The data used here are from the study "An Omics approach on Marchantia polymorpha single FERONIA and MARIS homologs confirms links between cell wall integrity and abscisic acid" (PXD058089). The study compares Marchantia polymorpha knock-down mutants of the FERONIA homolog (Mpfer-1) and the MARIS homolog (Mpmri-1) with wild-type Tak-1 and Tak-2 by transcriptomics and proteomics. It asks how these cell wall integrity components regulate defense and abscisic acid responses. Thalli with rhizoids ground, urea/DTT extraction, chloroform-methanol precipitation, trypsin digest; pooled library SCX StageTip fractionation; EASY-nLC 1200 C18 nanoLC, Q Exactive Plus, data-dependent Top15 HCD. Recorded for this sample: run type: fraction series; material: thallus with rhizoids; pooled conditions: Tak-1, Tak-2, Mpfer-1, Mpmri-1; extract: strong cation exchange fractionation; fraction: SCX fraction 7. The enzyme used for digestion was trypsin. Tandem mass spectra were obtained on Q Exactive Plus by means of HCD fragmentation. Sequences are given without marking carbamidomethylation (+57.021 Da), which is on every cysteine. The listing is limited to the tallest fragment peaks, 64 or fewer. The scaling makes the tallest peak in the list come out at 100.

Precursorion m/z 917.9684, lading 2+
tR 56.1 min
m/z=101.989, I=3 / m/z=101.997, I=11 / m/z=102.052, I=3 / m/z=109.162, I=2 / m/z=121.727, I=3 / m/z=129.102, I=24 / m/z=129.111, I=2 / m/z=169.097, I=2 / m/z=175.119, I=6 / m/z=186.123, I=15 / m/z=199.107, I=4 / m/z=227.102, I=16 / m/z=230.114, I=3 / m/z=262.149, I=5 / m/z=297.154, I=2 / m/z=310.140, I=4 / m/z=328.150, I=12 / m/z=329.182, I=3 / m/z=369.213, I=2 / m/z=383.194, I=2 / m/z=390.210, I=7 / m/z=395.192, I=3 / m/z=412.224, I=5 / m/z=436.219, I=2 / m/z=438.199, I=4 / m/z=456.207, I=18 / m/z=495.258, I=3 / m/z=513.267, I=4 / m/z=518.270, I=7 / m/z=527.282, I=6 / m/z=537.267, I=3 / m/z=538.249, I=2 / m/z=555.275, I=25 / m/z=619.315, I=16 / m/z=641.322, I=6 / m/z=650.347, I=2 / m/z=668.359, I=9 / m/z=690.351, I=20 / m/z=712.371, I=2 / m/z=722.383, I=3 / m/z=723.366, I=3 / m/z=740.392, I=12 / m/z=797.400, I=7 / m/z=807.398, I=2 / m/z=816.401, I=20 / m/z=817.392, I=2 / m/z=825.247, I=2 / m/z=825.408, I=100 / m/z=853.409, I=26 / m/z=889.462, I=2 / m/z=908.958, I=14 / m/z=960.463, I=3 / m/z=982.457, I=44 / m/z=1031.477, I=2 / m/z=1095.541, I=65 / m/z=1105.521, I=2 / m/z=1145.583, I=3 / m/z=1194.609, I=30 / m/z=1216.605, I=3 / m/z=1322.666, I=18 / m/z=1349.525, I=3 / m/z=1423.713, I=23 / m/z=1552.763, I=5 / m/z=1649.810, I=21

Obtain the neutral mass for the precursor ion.
1833.922 Da; that is (m/z − 1.00728) times 2.

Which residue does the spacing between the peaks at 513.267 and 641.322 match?
gap=128.055; residue=glutamine (Q); residue mass=128.059

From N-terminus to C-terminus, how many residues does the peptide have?
Residue count: 16.

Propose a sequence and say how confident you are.
GKPETQVIEYATQQSR
Assignment confidence: almost certain, 99%

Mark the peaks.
{"825.41": "y14^2", "1095.54": "y9", "982.46": "y8", "1194.61": "y10", "853.41": "y7", "555.28": "PETQV internal", "1423.71": "y12", "1649.81": "y14", "690.35": "y6", "816.40": "y14-H2O^2", "1322.67": "y11", "456.21": "PETQ internal", "227.10": "PE internal", "619.32": "y5", "186.12": "b2", "908.96": "p-H2O^2", "328.15": "PET internal", "740.39": "b7", "668.36": "PETQVI internal", "518.27": "y4", "390.21": "y3", "641.32": "b6", "175.12": "y1", "1552.76": "y13", "262.15": "y2", "412.22": "b4", "310.14": "PET-H2O internal", "199.11": "PE-CO internal", "513.27": "b5", "230.11": "TQ internal", "723.37": "b13^2", "329.18": "TQV internal", "395.19": "b4-NH3", "1145.58": "b10", "495.26": "b5-H2O", "722.38": "b7-H2O", "889.46": "y15^2", "169.10": "b2-NH3"}